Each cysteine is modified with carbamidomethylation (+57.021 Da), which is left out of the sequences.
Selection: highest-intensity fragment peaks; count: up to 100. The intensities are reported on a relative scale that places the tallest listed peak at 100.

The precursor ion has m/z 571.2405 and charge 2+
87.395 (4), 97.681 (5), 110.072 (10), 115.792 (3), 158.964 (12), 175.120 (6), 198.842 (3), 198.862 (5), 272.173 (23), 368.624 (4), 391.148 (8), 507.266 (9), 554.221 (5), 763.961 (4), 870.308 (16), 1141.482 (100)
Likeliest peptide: TDYWCGSPR
How sure: strong
Other candidates: none
Mods: only the fixed ones | Molecular formula: C49H68N14O16S | Calculated mass: 1140.4658 Da | Matched intensity: 21% | From protein: Arsenite/antimonite transporter (NCTC10005_07655, A0A377M8C9) | Precursor neutral mass: 1140.466 Da | Residues the ladder does not order: T1-S7
Peak assignments: y1 175.120, y2 272.173, b7 870.308

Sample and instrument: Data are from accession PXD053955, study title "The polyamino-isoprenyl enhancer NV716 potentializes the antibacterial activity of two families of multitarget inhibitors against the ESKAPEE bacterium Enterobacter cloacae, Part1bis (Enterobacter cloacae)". The origin of the sample is Enterobacter cloacae. The sample: strain: ATCC 23355; material: cell lysate; extract: streptavidin enrichment of click-labelled proteins. Proteins were subjected to digestion with trypsin. Run on Q Exactive Plus. Processing: isotope clusters collapsed and converted to charge 1; other peaks left as measured.